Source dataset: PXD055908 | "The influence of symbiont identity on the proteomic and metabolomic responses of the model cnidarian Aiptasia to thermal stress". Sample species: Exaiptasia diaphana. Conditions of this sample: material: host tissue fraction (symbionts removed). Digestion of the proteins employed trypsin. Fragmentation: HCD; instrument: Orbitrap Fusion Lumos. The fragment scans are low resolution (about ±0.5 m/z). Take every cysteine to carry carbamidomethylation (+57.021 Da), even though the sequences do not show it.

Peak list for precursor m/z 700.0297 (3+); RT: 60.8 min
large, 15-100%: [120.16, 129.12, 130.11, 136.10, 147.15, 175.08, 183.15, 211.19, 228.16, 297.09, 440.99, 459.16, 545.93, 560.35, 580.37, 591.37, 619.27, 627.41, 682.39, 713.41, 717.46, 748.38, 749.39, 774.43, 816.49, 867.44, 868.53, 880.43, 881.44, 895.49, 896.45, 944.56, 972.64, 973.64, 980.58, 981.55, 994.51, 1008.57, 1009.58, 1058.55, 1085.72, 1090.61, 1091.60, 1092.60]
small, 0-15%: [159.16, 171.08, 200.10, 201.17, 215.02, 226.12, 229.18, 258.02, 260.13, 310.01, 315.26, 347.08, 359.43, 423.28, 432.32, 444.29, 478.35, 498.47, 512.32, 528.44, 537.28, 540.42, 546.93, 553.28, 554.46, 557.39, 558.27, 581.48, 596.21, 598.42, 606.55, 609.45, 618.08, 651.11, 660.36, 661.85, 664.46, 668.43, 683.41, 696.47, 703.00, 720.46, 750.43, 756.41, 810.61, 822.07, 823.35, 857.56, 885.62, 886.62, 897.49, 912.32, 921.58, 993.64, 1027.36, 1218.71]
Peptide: RVSFEEFLPIYHSAFQK
Chance of being right: 0.99
Could also be: none close
Mods: none
Molecular formula: C100H144N24O26
Explained intensity: 46%
From protein: EF-hand domain-containing protein (A0A913YBM6)
Taxon: Exaiptasia diaphana
Neutral mass: 2097.067 Da
Order taken from the database: R1-E5, S13-Q16
Labelled peaks: {"120.16": "imm. F", "136.10": "imm. Y", "147.15": "y1", "315.26": "a3", "359.43": "y6^2", "545.93": "y9^2", "553.28": "b9^2", "580.37": "y5", "591.37": "a5", "619.27": "b5", "717.46": "y6", "720.46": "a6", "748.38": "b6", "749.39": "b6 13C", "867.44": "a7", "880.43": "y7", "881.44": "y7 13C", "895.49": "b7", "896.45": "b7 13C", "993.64": "y8", "1008.57": "b8", "1009.58": "b8 13C", "1090.61": "y9", "1091.60": "y9 13C", "1218.71": "b10"}